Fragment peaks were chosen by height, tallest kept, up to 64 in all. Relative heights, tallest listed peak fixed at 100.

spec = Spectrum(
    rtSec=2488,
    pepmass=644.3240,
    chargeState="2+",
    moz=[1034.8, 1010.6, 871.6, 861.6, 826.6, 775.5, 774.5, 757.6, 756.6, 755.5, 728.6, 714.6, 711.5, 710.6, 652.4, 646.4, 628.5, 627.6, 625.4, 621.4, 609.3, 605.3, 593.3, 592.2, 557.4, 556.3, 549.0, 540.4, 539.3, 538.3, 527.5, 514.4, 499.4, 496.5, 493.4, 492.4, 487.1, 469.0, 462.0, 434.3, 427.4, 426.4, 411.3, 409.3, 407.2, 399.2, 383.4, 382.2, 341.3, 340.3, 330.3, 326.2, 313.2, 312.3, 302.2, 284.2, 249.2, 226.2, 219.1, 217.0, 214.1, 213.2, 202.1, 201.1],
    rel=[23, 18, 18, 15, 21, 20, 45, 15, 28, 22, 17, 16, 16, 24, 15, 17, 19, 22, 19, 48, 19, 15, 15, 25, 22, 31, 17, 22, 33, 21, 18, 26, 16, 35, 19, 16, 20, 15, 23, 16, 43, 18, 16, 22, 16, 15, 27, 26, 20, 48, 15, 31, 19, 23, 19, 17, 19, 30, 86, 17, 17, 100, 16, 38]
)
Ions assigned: y2-H2O 201.1; b2 213.2; y2 219.1; b3 326.2; b4-H2O 409.3; b4 427.4; b5 514.4; y7 774.5; y7 13C 775.5
Candidate: LVLTSPQNSEAE (prob. 98%)
Mods: none | Formula: C54H90N14O22 | Precursor mass error: -1.5 ppm | Intensity explained: 26% | Cleavages seen: 5 of 11 | Neutral mass: 1286.633 Da | Cleavage: one end was not made by the enzyme

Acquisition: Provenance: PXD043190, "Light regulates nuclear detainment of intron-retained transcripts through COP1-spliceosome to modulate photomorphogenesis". The biological material was derived from Arabidopsis thaliana. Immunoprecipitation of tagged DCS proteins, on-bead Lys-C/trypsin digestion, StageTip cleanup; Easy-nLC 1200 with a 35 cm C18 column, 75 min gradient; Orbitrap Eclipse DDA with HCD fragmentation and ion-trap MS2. Experimental condition: genotype: DCS4 overexpression (Flag tag); treatment: immunoprecipitation bait DCS4 (Flag tag). The digest was prepared with trypsin. Fragmented using HCD. Fragment m/z values are accurate only to about 0.5.